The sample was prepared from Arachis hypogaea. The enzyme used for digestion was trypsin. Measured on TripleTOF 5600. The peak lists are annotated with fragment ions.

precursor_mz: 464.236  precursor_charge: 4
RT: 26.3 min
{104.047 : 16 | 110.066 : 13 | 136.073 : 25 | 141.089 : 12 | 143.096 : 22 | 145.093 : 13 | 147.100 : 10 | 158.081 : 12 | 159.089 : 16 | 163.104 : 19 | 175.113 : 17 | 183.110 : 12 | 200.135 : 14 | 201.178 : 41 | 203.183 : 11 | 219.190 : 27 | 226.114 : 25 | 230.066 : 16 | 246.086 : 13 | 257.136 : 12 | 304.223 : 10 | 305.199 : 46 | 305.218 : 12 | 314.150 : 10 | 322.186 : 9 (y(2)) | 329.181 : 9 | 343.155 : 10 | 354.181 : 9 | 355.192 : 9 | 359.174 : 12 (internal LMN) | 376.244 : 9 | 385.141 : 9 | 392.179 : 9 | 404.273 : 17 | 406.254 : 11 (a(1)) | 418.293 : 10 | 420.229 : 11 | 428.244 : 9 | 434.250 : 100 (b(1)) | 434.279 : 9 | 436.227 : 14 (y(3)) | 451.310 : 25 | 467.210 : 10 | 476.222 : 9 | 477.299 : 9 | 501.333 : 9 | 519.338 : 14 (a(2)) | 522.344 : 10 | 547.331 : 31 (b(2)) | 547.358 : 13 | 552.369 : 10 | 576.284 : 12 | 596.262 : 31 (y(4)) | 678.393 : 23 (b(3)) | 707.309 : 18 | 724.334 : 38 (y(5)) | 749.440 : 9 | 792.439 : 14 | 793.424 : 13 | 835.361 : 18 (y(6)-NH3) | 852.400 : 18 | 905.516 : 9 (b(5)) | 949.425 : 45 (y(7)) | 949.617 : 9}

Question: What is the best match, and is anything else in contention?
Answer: [+304.2054]-ELMNLPQQC[+57.0215]NFR 0.99

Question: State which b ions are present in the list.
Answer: b1, b2, b3 and b5.